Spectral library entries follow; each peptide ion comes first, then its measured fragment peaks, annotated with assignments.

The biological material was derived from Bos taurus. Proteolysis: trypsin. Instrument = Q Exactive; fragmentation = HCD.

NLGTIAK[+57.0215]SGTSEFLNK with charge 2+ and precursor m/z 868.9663
147.113: 34 <y1>
175.119: 13
200.140: 55 <a2>
226.119: 12
228.135: 49 <b2>
231.060: 27
242.151: 12
244.130: 16 <y2-17>
249.160: 57
261.157: 47 <y2>
277.155: 36
303.986: 54
348.192: 59
360.104: 36
368.194: 34 <b4-18>
373.210: 14
374.240: 18 <y3>
386.205: 33 <b4>
419.228: 15
433.280: 10
481.279: 30 <b5-18>
521.309: 15 <y4>
535.309: 13
552.312: 13 <b6-18>
553.300: 11 <b6-17>
676.366: 10 <y12^2>
676.870: 11 <y12^2 isotope>
688.887: 23
690.331: 11
691.344: 10
738.399: 12
746.391: 12 <y14-18^2>
755.405: 40 <y14^2>
755.909: 47 <y14^2 isotope>
764.335: 10
812.440: 17
819.361: 17
846.455: 13
851.407: 19
851.956: 15
852.426: 11
859.953: 33 <precursor-18^2>
860.464: 49
861.439: 27
865.607: 11
895.459: 19 <y8>
918.440: 19
948.460: 12
982.488: 58 <y9>
1019.498: 19
1062.505: 17
1063.510: 18
1064.493: 21
1120.532: 20
1167.607: 46 <y10>
1207.584: 45
1216.619: 16 <b12>
1238.633: 67 <y11>
1277.595: 25
1278.606: 100
1351.734: 16 <y12>
1462.728: 34
1495.652: 18
1509.777: 12 <y14>
Assignment confidence: 90%

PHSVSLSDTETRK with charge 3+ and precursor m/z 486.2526
147.113: 42 <y1>
159.113: 31
166.061: 41
171.076: 16
173.056: 25
175.119: 17
187.108: 64
189.087: 23
201.123: 13
207.124: 21 <a2>
216.689: 36
217.082: 70
223.156: 13
225.098: 36
226.120: 25
230.077: 17
235.119: 100 <b2>
244.092: 24
246.182: 28
251.151: 16
258.147: 15
312.177: 15
317.679: 42 <y5^2>
342.691: 18
372.226: 24
375.194: 16 <y6^2>
395.154: 47
401.216: 39
404.263: 49 <y3>
418.707: 29 <y7^2>
437.700: 24
447.896: 17
448.230: 17
453.902: 31 <y12^3>
458.265: 27
459.265: 35
473.221: 13
477.745: 12
480.249: 19 <precursor-18^3>
490.242: 37 <b5-18>
496.190: 16
508.253: 34 <b5>
518.769: 16 <y9^2>
533.304: 39 <y4>
571.307: 13
603.326: 25 <b6-18>
611.817: 30 <y11^2>
616.292: 26
631.266: 25
634.351: 67 <y5>
671.342: 12 <y12-18^2>
680.346: 15 <y12^2>
683.376: 16
684.377: 56
721.358: 31
729.383: 28
744.354: 28
749.379: 50 <y6>
755.410: 31
759.330: 23
834.443: 21
836.411: 66 <y7>
859.406: 18
1036.529: 21 <y9>
Assignment confidence: 99%